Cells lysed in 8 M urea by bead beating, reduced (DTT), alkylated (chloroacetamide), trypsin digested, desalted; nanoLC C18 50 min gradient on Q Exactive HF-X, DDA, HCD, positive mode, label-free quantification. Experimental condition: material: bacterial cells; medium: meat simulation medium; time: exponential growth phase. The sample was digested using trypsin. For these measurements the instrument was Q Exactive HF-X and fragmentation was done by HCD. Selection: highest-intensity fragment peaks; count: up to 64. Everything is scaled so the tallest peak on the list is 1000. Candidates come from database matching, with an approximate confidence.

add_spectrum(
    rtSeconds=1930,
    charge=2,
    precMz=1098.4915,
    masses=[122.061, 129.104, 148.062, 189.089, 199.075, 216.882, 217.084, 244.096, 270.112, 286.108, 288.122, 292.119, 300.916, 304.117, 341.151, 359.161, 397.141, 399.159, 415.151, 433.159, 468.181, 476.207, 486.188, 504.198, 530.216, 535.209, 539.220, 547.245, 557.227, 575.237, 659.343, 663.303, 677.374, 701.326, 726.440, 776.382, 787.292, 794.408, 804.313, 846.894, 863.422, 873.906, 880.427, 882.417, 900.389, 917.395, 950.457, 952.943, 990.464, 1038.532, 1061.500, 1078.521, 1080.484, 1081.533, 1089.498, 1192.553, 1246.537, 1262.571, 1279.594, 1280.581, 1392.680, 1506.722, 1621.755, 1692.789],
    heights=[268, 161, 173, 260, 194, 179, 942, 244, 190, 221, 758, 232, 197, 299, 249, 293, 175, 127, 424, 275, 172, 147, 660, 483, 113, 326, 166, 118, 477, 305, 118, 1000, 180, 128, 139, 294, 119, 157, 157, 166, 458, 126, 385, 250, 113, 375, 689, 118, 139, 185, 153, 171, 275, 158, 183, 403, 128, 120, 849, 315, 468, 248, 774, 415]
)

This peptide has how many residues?
Residue count: 21.

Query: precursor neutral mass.
2194.968 Da. Working: subtract the proton mass 1.00728 from the m/z, then multiply by 2.

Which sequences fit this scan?
SESEAAN[+0.9840]NLSNQSSLKNESGE, probability 85%; alternatively SESEAANN[+0.9840]LSNQSSLKNESGE, probability 10%

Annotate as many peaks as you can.
y1 148.062
y3 292.119
y5 535.209
y6 663.303
y7 776.382
y8 863.422
y9 950.457
y10 1078.521
y11 1192.553
y12 1279.594
y13 1392.680
y14 1506.722
y15 1621.755
y16 1692.789
y16²⁺ 846.894
y17²⁺ 882.417
y19²⁺ 990.464
b2 217.084
b3 304.117
b4 433.159
b5 504.198
b6 575.237
b8 804.313
b9 917.395
b12 1246.537
b18²⁺ 952.943
y10-NH3 1061.500
y12-NH3 1262.571
y17-NH3²⁺ 873.906
b2-H2O 199.075
b3-H2O 286.108
b4-H2O 415.151
b5-H2O 486.188
b6-H2O 557.227
b8-NH3 787.292
a2 189.089
a5 476.207
a6 547.245
parent-H2O²⁺ 1089.498
int. NE 244.096
int. SEA-H2O 270.112
int. SEA 288.122
int. SEAA 359.161

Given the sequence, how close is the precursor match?
Theory gives m/z 1098.4804; the error is then +10.1 ppm.

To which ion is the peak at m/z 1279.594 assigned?
The peak at m/z 1279.594 comes from y12, that is, the last 12 residues (SNQSSLKNESGE), charge 1+.

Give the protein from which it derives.
Transcription termination/antitermination protein NusA (nusA, A0AB35FXI8, Leuconostoc gelidum), residues 343 to 363.